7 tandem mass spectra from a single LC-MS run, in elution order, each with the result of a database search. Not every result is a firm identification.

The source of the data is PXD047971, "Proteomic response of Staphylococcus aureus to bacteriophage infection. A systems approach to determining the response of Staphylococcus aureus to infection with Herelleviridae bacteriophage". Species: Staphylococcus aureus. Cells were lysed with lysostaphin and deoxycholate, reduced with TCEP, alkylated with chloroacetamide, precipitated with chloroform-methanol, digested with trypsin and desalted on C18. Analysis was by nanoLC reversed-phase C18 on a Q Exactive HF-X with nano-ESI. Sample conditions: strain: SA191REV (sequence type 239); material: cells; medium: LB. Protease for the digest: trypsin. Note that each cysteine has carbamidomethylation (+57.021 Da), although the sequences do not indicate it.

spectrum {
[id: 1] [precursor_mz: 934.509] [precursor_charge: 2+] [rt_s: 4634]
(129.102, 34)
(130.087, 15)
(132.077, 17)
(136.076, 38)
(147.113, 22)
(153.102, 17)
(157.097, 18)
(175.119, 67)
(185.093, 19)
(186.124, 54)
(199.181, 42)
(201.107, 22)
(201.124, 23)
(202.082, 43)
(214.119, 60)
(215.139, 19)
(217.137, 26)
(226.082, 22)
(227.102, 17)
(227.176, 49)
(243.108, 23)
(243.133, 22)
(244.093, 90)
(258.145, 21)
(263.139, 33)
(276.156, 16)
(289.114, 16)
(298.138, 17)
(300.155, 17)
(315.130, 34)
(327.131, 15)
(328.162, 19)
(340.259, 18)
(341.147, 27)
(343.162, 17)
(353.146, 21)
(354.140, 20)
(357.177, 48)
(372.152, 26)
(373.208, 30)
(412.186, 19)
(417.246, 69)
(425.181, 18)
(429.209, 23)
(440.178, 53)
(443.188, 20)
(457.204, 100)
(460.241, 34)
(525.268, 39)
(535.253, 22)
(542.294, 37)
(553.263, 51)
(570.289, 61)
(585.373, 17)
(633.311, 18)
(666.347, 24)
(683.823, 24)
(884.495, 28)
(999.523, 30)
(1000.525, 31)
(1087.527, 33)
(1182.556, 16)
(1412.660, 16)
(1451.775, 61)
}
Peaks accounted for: y1 (175.12) | y3 (417.25) | y9 (1087.53) | b2 (227.18) | b3 (340.26) | b13 (1451.78) | y12-NH3 (1412.66) | a2 (199.18)
ID: ILLVGERPEEVTDLER - 0.85

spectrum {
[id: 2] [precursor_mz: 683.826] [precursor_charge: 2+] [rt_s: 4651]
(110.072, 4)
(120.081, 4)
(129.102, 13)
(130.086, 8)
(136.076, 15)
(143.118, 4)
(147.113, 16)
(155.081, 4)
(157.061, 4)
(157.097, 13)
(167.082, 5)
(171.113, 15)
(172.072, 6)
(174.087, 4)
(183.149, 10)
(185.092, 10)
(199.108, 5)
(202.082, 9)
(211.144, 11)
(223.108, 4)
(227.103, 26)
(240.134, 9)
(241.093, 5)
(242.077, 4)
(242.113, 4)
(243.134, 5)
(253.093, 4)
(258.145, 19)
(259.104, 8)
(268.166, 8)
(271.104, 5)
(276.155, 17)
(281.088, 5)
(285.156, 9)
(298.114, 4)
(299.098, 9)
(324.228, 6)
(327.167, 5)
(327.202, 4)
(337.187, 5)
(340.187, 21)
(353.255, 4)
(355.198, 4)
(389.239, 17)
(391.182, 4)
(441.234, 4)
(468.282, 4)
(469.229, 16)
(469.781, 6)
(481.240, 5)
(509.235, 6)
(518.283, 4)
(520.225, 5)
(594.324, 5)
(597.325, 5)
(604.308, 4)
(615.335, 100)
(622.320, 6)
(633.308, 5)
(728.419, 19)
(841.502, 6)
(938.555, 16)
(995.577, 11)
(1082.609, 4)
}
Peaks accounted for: y1 (147.11) | y2 (276.16) | y3 (391.18) | y4 (520.23) | y5 (633.31) | b2 (185.09) | y1-H2O (129.10) | y1-NH3 (130.09) | y2-H2O (258.15) | b2-H2O (167.08) | a2 (157.10) | imm. Y (136.08)
ID: PSYGESLIEDEK - 0.99

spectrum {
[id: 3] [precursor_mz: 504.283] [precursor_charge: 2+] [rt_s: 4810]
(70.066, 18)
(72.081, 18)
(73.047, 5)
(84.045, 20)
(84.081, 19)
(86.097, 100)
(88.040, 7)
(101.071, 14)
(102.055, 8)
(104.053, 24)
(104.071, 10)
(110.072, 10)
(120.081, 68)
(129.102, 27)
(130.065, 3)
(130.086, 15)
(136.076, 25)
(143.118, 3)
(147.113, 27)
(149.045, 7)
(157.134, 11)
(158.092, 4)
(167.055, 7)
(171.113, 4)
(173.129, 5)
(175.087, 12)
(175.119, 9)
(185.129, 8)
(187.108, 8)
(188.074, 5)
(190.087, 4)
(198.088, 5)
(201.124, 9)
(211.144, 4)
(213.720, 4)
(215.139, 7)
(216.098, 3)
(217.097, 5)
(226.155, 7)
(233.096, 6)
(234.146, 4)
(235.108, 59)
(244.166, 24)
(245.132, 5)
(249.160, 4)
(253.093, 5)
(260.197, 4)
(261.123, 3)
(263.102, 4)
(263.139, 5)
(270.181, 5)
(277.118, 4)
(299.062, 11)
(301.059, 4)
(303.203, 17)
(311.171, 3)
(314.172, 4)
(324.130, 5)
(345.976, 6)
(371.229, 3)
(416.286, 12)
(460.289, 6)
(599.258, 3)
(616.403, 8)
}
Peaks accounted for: y1 (147.11) | y3 (303.20) | y4 (416.29) | y6 (616.40) | b2 (263.10) | y1-H2O (129.10) | y1-NH3 (130.09) | a1 (88.04) | a2 (235.11) | int IG-CO (143.12) | int IG (171.11) | int SI-CO (173.13) | int QS-H2O (198.09) | int SI (201.12) | int QS (216.10) | int IGV (270.18) | int SIIG (371.23) | imm. V (72.08) | imm. Q-NH3 (84.05) | imm. K-NH3 (84.08) | imm. L/I (86.10) | imm. Q (101.07) | imm. F (120.08)
ID: DFQSIIGVK via the M+1 peak - 0.65

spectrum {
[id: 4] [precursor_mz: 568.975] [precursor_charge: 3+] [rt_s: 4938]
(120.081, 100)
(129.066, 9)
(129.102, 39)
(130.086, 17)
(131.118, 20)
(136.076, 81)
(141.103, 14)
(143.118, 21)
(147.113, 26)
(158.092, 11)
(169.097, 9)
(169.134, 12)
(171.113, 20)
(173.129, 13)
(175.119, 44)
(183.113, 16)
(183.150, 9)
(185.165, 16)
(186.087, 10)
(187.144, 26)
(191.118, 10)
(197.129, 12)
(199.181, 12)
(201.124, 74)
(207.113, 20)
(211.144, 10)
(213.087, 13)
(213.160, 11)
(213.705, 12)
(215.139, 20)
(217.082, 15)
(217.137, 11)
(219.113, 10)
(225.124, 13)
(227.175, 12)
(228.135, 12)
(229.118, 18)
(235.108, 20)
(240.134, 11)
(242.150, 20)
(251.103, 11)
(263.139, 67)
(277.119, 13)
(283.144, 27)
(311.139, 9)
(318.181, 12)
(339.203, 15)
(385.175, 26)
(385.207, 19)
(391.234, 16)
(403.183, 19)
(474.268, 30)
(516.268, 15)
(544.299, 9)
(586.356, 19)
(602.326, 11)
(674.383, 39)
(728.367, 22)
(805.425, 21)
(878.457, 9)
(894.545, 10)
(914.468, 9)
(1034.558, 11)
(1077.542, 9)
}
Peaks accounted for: y1 (147.11) | y3 (391.23) | y7 (878.46) | y9 (1034.56) | y12 2+ (674.38) | b2 (229.12) | y1-H2O (129.10) | y1-NH3 (130.09) | a2 (201.12) | int VGVQ[Deamidated] (385.21) | imm. F (120.08)
ID: DLETIVGVQ[Deamidated]TEKPFK - 0.60; else HQHILGTLMSLGIER - 0.10
The evidence is split between these peptides.

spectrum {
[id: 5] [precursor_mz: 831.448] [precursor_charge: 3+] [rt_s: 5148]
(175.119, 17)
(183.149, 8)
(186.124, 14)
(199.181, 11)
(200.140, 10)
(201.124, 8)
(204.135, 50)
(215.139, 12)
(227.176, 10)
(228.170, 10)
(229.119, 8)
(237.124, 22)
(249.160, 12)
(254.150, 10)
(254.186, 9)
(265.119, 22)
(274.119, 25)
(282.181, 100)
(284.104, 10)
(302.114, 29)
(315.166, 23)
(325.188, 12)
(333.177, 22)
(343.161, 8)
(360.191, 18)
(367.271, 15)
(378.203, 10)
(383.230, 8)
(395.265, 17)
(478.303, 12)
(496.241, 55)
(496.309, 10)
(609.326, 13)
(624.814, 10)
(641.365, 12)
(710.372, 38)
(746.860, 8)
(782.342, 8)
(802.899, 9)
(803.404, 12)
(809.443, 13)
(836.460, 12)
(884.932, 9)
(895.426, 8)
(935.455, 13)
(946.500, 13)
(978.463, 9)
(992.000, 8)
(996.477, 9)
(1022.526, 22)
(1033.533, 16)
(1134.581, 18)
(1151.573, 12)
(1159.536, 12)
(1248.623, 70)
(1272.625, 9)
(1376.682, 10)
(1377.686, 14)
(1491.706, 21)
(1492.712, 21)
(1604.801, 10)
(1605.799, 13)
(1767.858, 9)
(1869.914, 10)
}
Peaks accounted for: y2 (204.14) | y3 (333.18) | y4 (496.24) | y5 (609.33) | y6 (710.37) | y7 (809.44) | y8 (946.50) | y9 (1033.53) | y10 (1134.58) | y12 (1376.68) | y13 (1491.71) | y14 (1604.80) | y14 2+ (802.90) | y15 (1767.86) | b2 (228.17) | y2-H2O (186.12) | y3-H2O (315.17) | int PAI (282.18) | int IDN (343.16) | int LTY-H2O (360.19) | int LTY (378.20) | int PAIL (395.27) | y14 2+ isotope (803.40) | y12 isotope (1377.69) | y13 isotope (1492.71) | y14 isotope (1605.80)
ID: VKPAILTYIDNQTSHVTIYEGK via the M+2 peak - 0.98

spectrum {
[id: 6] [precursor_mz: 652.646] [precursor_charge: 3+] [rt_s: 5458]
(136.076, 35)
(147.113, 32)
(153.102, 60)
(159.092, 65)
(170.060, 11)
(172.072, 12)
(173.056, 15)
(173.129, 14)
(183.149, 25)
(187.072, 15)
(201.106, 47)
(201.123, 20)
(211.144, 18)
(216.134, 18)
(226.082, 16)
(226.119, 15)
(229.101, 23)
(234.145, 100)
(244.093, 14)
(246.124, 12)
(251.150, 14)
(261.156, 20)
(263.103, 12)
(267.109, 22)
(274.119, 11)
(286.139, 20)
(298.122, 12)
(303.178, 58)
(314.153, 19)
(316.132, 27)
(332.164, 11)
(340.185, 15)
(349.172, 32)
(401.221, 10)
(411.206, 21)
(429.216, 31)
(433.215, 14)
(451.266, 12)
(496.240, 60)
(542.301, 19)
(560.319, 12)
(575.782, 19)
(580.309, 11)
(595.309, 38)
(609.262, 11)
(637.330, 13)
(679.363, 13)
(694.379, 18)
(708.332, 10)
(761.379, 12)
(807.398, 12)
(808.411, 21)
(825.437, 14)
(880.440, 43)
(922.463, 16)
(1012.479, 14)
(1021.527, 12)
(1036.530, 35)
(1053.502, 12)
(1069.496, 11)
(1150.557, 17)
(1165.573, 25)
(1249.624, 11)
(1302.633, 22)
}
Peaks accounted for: y2 (303.18) | y6 (761.38) | y8 (1012.48) | b2 (244.09) | y7-H2O (880.44) | b2-H2O (226.08) | imm. Y (136.08)
ID: ENLYYFINHEITDQR via the M+1 peak - 0.30

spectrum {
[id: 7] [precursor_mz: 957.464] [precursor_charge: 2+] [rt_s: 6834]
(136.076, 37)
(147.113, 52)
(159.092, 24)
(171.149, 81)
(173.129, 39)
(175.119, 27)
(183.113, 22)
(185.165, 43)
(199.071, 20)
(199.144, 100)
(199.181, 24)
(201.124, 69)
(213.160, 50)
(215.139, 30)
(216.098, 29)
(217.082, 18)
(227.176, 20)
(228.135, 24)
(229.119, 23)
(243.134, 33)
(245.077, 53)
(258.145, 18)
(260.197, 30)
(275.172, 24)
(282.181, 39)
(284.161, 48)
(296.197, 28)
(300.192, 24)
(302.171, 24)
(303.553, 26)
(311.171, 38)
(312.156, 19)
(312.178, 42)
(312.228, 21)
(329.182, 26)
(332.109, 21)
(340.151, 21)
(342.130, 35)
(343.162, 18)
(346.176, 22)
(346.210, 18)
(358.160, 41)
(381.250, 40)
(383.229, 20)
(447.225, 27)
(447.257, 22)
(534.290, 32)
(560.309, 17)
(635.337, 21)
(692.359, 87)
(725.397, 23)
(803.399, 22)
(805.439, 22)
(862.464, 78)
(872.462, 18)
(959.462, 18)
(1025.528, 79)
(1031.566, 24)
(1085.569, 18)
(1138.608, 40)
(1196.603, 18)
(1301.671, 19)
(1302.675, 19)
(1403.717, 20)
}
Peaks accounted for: y1 (147.11) | y2 (260.20) | y6 (725.40) | y7 (872.46) | y9 (1085.57) | b2 (245.08) | b3 (358.16) | y9-H2O 2+ (534.29) | y10-NH3 (1196.60) | b3-H2O (340.15) | a2 (217.08)
ID: EDLEDVQNVFHNVDLK - 0.80